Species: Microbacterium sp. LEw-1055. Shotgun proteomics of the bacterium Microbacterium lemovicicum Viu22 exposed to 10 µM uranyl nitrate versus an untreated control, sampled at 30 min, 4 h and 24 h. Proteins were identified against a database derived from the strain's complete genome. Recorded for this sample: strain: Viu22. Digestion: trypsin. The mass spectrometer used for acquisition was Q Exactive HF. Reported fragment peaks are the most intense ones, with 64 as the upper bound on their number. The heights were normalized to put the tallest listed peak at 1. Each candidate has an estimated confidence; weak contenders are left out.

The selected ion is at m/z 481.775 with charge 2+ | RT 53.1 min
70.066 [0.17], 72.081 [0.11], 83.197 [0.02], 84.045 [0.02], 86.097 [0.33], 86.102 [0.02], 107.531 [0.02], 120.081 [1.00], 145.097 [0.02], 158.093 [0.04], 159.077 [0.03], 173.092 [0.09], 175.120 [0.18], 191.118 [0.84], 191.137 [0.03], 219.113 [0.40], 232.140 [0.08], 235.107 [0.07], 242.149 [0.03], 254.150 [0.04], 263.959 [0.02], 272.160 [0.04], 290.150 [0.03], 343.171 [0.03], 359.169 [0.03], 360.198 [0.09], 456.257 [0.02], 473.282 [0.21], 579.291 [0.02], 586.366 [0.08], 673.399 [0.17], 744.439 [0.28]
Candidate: AFASIIQGR
Probability correct: 99%
Mods: none
Elemental formula: C43H71N13O12
Explained intensity: 87%
Bonds covered: 7 of 8
Observed mass: 961.535 Da
Order not fixed by the main ion series: A1-F2
Peaks accounted for:
84.045	imm. Q-NH3
86.097	imm. L/I
120.081	imm. F
158.093	y1-NH3
159.077	internal-AS
175.120	y1
191.118	a2
219.113	b2
232.140	y2
242.149	internal-IQ
254.150	internal-ASI-H2O
272.160	internal-ASI
290.150	b3
343.171	y3-NH3
359.169	b4-H2O
360.198	y3
456.257	y4-NH3
473.282	y4
586.366	y5
673.399	y6
744.439	y7